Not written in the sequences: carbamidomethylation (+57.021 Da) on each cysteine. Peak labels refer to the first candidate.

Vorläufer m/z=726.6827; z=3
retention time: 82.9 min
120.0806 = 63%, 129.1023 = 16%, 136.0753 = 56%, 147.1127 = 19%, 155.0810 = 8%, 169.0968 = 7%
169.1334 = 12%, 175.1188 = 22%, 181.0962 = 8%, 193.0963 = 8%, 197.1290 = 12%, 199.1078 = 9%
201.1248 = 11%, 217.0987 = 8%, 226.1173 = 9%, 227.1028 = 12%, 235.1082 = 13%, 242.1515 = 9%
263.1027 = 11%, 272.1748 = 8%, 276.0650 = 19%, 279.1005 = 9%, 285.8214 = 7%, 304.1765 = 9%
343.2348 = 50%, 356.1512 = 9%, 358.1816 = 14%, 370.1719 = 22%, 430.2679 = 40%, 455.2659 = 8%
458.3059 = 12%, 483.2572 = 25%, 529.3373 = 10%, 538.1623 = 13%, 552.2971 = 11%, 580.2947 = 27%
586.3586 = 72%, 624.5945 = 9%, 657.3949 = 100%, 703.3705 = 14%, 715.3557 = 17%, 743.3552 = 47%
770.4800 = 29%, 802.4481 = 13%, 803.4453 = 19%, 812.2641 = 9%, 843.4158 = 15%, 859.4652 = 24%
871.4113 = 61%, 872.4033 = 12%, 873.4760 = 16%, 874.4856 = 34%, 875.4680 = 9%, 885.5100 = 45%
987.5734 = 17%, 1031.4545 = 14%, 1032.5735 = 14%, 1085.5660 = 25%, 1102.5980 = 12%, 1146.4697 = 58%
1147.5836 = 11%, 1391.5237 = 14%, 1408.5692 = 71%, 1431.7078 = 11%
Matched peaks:
* 147.1127 = y1 +K
* 343.2348 = y3 +PV
* 430.2679 = y4 +S
* 529.3373 = y5 +V
* 586.3586 = y6 +G
* 657.3949 = y7 +A
* 770.4800 = y8 +I
* 885.5100 = y9 +D
* 1032.5735 = y10 +F
* 304.1765 = b2 +FR
* 580.2947 = b4 +EF
* 743.3552 = b5 +Y
* 871.4113 = b6 +Q
* 1031.4545 = b7 +C
* 1146.4697 = b8 +D
* 1408.5692 = b10 +FD
* 129.1023 = y1-H2O
* 552.2971 = a4
* 715.3557 = a5
* 843.4158 = a6
* 169.1334 = internal PV-CO
* 197.1290 = internal PV
* 235.1082 = internal DF-CO
* 242.1515 = internal IAG
* 263.1027 = internal DF
* 276.0650 = internal CD
* 538.1623 = internal CDFD
* 120.0806 = immonium F
* 136.0753 = immonium Y
First choice: FREFYQCDFDIAGVSPVK, probability 0.99
Chemical formula: C100H144N24O29S
Calculated mass: 2177.0252 Da
Mass error: +0.5 ppm
Cleavages seen: 14 of 17
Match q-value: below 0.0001
Protein match: Histidine--tRNA ligase, cytoplasmic (TGME49_280600, A0A125YMK6)
Position in protein: 853-870
Taxon: Toxoplasma gondii
Measured neutral mass: 2177.026 Da

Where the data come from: Sample from Toxoplasma gondii ME49. The sample: strain: ME49; extract: in-gel tryptic digest. For digestion, trypsin was used. MS/MS acquired on Orbitrap Eclipse.